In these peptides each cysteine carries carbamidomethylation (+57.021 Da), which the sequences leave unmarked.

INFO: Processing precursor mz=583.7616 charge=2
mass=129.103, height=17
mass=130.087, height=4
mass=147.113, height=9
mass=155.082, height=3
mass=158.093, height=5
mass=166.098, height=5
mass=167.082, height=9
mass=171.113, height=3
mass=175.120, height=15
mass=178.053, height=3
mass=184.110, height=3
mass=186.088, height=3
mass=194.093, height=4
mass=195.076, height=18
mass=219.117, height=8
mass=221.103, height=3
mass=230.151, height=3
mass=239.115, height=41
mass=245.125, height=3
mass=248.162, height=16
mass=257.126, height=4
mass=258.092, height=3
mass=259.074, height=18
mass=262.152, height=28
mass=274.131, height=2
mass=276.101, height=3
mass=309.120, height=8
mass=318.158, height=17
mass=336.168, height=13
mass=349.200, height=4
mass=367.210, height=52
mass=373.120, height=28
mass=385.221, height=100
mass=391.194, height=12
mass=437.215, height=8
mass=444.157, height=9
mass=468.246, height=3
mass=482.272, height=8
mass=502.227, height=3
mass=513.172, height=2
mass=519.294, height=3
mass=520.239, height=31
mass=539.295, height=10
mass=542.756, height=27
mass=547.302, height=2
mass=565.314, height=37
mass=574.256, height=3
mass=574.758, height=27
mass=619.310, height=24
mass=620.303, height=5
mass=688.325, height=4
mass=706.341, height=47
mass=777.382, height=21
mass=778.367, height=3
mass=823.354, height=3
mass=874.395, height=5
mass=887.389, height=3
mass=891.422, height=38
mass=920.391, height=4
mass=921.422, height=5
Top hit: QM(ox)NASVEESR (very strong, 99%)
Elemental formula: C44H75N15O20S | Error: +4.5 ppm | Bonds covered: 8 of 9 | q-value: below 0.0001 | Observed mass: 1165.509 Da
Assignments: y1-NH3 at 158.093; y1 at 175.120; int NA at 186.088; y2-NH3 at 245.125; b2-H2O at 258.092; b2-NH3 at 259.074; y2 at 262.152; b2 at 276.101; b3-NH3 at 373.120; y3 at 391.194; y8-H2O^2 at 437.215; b4-NH3 at 444.157; y4-H2O at 502.227; y4 at 520.239; p-H2O^2 at 574.758; y5 at 619.310; y6-H2O at 688.325; y6 at 706.341; y7 at 777.382; y8-NH3 at 874.395; y8 at 891.422

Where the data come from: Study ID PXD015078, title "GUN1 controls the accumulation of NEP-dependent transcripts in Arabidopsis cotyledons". Species sampled: Arabidopsis thaliana. Sample conditions: strain: Col-0; genotype: wild type; material: seedlings (cotyledons); treatment: lincomycin; time: 6 days after sowing; extract: soluble protein fraction. Peptides were generated by digestion with trypsin. The instrument was Q Exactive.